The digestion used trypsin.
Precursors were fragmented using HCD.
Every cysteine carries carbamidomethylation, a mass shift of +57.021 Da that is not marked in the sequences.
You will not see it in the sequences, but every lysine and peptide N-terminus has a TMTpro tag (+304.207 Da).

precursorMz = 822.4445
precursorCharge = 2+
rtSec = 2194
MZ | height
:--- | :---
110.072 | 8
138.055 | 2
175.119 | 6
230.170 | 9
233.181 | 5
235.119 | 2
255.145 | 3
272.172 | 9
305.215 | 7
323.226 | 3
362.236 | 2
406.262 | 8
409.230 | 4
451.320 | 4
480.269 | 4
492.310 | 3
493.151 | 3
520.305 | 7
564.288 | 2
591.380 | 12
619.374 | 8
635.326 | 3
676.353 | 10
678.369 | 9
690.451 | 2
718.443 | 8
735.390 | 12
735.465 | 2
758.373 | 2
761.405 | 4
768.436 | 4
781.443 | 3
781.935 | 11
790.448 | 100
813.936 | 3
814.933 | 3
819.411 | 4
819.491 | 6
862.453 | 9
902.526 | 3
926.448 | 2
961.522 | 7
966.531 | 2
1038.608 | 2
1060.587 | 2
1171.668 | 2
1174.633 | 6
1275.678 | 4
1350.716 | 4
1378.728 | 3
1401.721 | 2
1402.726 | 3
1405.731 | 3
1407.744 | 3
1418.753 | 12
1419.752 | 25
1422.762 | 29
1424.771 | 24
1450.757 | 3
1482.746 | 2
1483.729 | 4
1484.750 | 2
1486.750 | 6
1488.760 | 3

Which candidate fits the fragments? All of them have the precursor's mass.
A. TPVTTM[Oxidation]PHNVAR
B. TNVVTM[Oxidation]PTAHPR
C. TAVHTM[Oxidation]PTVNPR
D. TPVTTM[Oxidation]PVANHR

The answer is B. A count of matched b and y ions gives 3 for A, 13 for B, 5 for C and 3 for D.

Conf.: high, 99%
Fragment annotation: 110.072 imm(H), 175.119 y1, 255.145 y2-NH3, 272.172 y2, 305.215 cleaved tag, 406.262 b1, 409.230 y3, 480.269 y4, 492.310 a2, 520.305 b2, 564.288 y5-NH3, 591.380 a3, 619.374 b3, 678.369 y6, 690.451 a4, 718.443 b4, 735.390 b11++, 761.405 y7-CH4SO, 790.448 precursor-CH4SO++, 813.936 precursor-NH3++, 819.491 b5, 862.453 y8-CH4SO, 902.526 b6-CH4SO, 926.448 y8, 961.522 y9-CH4SO, 966.531 b6, 1060.587 y10-CH4SO, 1171.668 b9-CH4SO, 1174.633 y11-CH4SO